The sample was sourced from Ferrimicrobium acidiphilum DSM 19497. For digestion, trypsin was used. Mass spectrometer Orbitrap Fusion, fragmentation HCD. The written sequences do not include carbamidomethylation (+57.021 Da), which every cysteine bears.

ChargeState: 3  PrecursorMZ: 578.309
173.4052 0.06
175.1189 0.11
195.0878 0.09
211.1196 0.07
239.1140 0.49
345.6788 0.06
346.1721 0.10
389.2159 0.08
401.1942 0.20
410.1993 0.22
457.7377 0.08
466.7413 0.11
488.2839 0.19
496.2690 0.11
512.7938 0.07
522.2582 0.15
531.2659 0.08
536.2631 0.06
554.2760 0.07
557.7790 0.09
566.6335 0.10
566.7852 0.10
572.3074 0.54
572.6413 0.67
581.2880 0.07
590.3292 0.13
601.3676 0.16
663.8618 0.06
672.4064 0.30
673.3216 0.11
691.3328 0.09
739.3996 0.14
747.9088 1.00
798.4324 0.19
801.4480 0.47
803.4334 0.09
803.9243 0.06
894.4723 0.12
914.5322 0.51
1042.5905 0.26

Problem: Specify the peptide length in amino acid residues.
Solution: Peptide length = 15 residues.

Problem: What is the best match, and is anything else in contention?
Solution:
1) HTPAFHQLEALVVDR (confidence 0.99)

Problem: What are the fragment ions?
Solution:
175.1189 → y1 +R
389.2159 → y3 +VD
488.2839 → y4 +V
601.3676 → y5 +L
672.4064 → y6 +A
801.4480 → y7 +E
914.5322 → y8 +L
1042.5905 → y9 +Q
590.3292 → y10++ +H
663.8618 → y11++ +F
747.9088 → y13++ +PA
798.4324 → y14++ +T
239.1140 → b2 +HT
554.2760 → b5 +PAF
691.3328 → b6 +H
346.1721 → b6++
410.1993 → b7++ +Q
466.7413 → b8++ +L
531.2659 → b9++ +E
566.7852 → b10++ +A
512.7938 → y9-H2O++
739.3996 → y13-NH3++
536.2631 → b5-H2O
673.3216 → b6-H2O
401.1942 → b7-H2O++
457.7377 → b8-H2O++
522.2582 → b9-H2O++
557.7790 → b10-H2O++
211.1196 → a2
572.3074 → p-H2O+++
581.2880 → internal PAFHQ
572.6413 → p-H2O+++ isotope

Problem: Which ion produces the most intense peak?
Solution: m/z 747.9088 is labelled y13++, which refers to the last 13 residues (PAFHQLEALVVDR), charge 2+.

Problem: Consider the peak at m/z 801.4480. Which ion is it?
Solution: The identity of the m/z 801.4480 peak is y7: the last 7 residues (EALVVDR), charge 1+.

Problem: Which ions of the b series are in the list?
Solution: b2, b5, b6, b7, b8, b9 and b10.

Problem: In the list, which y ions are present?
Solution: y1, y3, y4, y5, y6, y7, y8, y9, y10, y11, y13 and y14.